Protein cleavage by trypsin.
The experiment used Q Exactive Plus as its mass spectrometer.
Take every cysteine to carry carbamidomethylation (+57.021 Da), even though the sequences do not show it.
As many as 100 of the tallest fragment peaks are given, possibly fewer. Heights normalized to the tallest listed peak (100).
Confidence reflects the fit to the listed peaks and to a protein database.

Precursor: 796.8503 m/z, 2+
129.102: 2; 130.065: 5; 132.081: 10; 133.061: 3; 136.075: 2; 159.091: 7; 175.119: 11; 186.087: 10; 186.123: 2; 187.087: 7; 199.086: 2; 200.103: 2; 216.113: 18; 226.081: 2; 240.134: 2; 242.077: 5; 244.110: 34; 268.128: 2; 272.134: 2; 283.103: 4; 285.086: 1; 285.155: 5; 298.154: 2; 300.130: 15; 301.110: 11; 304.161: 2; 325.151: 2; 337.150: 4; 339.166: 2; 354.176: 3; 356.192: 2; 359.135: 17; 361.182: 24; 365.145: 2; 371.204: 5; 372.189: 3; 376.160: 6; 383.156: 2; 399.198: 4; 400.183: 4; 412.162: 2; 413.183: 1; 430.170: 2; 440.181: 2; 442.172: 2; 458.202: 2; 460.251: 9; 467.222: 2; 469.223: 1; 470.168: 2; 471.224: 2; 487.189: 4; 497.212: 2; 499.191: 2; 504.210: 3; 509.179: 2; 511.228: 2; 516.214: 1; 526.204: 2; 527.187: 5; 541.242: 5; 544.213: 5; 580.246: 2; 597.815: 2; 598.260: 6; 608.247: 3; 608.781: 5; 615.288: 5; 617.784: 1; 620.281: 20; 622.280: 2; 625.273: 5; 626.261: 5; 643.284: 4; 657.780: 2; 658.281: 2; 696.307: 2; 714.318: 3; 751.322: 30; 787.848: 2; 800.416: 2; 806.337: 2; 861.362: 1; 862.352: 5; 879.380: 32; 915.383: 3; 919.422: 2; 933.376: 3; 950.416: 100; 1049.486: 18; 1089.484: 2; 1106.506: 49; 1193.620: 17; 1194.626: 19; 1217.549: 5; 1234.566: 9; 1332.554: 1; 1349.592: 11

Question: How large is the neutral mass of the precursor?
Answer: The calculation (m/z − 1.00728) × 2 returns 1591.686 Da.

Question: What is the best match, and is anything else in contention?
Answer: GWDQGVAQMCVGER
Probability correct: 0.99
Alternative assignments: none found

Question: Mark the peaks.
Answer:
y8 950.416
y10 1106.506
b2 244.110
y7 879.380
y6 751.322
y3 361.182
y5 620.281
a2 216.113
y9 1049.486
b3 359.135
y12 1349.592
y1 175.119
int(QG) 186.087
y11 1234.566
y4 460.251
imm(W) 159.091
y11-H2O^2+ 608.781
y7-NH3 862.352
b6-H2O 625.273
a6 615.288
b5 544.213
b6-NH3 626.261
int(QGV) 285.155
b5-NH3 527.187
b6 643.284
int(DQGV) 400.183
b4 487.189
b7 714.318
y10-NH3 1089.484
int(WDQ) 430.170
int(AQ) 200.103
y2 304.161
b5-H2O 526.204
b4-NH3 470.168
p-H2O^2+ 787.848
int(QGVA) 356.192
b7-H2O 696.307
y11^2+ 617.784
y12-NH3 1332.554
y7-H2O 861.362

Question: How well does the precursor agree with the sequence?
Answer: The computed m/z is 796.8508; the error is therefore -0.7 ppm.

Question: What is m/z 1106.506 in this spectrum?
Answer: That peak, m/z 1106.506, is y10: the last 10 residues (GVAQMCVGER), charge 1+.